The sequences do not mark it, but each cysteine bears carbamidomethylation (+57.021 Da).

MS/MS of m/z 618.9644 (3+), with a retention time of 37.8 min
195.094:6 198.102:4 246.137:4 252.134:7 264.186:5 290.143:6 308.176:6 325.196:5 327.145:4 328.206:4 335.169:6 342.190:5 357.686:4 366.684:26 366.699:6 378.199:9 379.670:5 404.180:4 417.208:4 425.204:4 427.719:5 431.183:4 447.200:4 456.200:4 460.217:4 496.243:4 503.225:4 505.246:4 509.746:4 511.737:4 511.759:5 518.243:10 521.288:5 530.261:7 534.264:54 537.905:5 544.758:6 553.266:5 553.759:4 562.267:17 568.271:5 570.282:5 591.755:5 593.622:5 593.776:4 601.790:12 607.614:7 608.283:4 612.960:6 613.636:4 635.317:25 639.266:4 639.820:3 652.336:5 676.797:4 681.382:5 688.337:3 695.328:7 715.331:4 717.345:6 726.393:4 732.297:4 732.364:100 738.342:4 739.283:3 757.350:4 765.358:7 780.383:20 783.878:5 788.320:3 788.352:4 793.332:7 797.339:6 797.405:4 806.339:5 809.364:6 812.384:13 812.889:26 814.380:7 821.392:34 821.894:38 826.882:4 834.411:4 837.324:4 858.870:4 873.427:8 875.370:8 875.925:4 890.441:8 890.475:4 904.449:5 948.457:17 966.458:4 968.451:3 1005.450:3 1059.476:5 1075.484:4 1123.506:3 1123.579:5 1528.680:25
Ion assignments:
290.143,y2 +DR
534.264,y4 +PF
635.317,y5 +T
732.364,y6 +P
366.684,y6²⁺
417.208,y7²⁺ +T
890.441,y8 +G
1528.680,y14
821.392,y15²⁺ +L
521.288,b5
652.336,b6 +M
780.383,b7 +Q
511.737,b10²⁺ +QGG
562.267,b11²⁺ +T
715.331,y6-NH3
357.686,y6-H2O²⁺
873.427,y8-NH3
593.776,y11-NH3²⁺
812.384,y15-H2O²⁺
812.889,y15-NH3²⁺
1005.450,b10-NH3
503.225,b10-NH3²⁺
553.266,b11-H2O²⁺
553.759,b11-NH3²⁺
601.790,b12-H2O²⁺
612.960,precursor-H2O³⁺
821.894,y15²⁺ M+1
ID: NVLGHMQQGGTPTPFDR (99%)
Formula: C79H123N25O25S | Calculated monoisotopic mass: 1853.8843 Da | Mass error: -6.9 ppm | Matched intensity: 56%

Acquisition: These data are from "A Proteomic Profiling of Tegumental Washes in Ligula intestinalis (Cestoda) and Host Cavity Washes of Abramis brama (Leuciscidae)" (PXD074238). The sample: extract: PBS wash with protease inhibitors. The proteins were cleaved with trypsin. Instrument | timsTOF Pro.